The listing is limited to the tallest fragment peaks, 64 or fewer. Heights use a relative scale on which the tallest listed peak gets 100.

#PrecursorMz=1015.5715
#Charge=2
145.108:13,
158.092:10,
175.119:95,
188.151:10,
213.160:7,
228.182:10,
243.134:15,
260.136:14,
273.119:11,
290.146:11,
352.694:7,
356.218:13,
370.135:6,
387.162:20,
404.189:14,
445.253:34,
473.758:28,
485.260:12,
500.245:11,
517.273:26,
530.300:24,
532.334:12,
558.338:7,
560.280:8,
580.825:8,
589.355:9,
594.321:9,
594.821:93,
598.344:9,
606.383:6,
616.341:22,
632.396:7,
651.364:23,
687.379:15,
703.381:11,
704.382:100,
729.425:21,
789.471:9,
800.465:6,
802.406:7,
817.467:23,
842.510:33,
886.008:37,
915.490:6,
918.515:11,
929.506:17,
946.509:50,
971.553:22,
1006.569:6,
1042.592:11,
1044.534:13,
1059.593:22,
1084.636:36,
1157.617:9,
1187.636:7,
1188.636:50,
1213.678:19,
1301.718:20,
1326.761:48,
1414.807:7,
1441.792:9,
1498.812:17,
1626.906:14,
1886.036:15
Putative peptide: (+144.10)-DK(+144.10)GDLELEIIVLNDR, probability 0.99
Chemical formula: C83[13C]6H152N22[15N]2O29
Mass error: -0.7 ppm
Share of listed intensity explained: 82%
Bonds covered: 14 of 14
Protein: Outer dense fiber protein 2 (Odf2, A3KGV1)
Location: 454-468
Assignments: 145.108 is cleaved tag, 158.092 is y1-NH3, 175.119 is y1, 213.160 is IV internal, 243.134 is LE internal, 260.136 is b1, 273.119 is y2-NH3, 290.146 is y2, 356.218 is LEL internal, 387.162 is y3-NH3, 404.189 is y3, 445.253 is K(+144.10)GD internal, 485.260 is LELE internal, 500.245 is y4-NH3, 517.273 is y4, 530.300 is b7 2+, 532.334 is b2, 558.338 is K(+144.10)GDL internal, 589.355 is b3, 594.821 is b8 2+, 598.344 is y10-H2O 2+, 616.341 is y5, 651.364 is b9 2+, 704.382 is b4, 729.425 is y6, 789.471 is a5, 817.467 is b5, 842.510 is y7, 886.008 is y14 2+, 918.515 is a6, 946.509 is b6, 971.553 is y8, 1006.569 is precursor-H2O 2+, 1059.593 is b7, 1084.636 is y9, 1188.636 is b8, 1213.678 is y10, 1301.718 is b9, 1326.761 is y11, 1414.807 is b10, 1441.792 is y12, 1498.812 is y13

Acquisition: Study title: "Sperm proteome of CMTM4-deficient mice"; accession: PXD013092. This sample is of Mus musculus origin. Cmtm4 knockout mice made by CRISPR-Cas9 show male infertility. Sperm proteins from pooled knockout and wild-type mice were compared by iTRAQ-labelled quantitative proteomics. Sample details: material: sperm; itraq mix: Cmtm4 knockout and wild type. Proteins were proteolysed with trypsin. Data acquired on Q Exactive.